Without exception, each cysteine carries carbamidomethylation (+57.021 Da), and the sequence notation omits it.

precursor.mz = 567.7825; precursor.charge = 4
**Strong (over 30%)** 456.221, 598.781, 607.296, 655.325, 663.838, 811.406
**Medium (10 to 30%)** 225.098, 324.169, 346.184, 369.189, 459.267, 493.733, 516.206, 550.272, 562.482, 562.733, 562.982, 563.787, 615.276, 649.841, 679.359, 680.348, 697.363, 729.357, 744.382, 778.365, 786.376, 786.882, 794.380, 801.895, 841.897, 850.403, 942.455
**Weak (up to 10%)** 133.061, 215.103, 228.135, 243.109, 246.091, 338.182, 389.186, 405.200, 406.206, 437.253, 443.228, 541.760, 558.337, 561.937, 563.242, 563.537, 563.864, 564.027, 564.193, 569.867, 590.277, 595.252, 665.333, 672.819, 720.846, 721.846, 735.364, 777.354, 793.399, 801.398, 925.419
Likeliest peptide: DREDVKNEINIMNQLSHVN (prob. 0.99)
Mods: none
Formula: C93H154N30O34S
Monoisotopic mass: 2267.0964 Da
Mass error: +2.0 ppm
Backbone bonds with an ion: 12 of 18
From protein: Myosin light chain kinase 3 (MYLK3, Q32MK0)
Protein positions: 553-571
Protein's organism: Homo sapiens
Neutral mass: 2267.101 Da
Order taken from the database: D1-D4, K6-E8, H17-V18
Annotation:
133.061,y1
215.103,y2-NH3
225.098,internal SH
228.135,internal IN
243.109,internal NQ
246.091,internal MN
324.169,internal SHV
338.182,internal LSH
369.189,y3
405.200,b10+++
406.206,y7++
437.253,internal LSHV
443.228,internal NQLS
456.221,y4
493.733,b8++
516.206,b4
541.760,b9-NH3++
550.272,b9++
598.781,b10-NH3++
607.296,b10++
615.276,b5
655.325,b11-NH3++
663.838,b11++
679.359,y6-H2O
697.363,y6
720.846,b12-NH3++
729.357,b12++
786.376,b13++
786.882,b13++ isotope
793.399,y7-H2O
794.380,y7-NH3
811.406,y7
841.897,b14-NH3++
850.403,b14++
925.419,y8-NH3
942.455,y8

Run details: The specimen is from Homo sapiens. Dissociation method: HCD.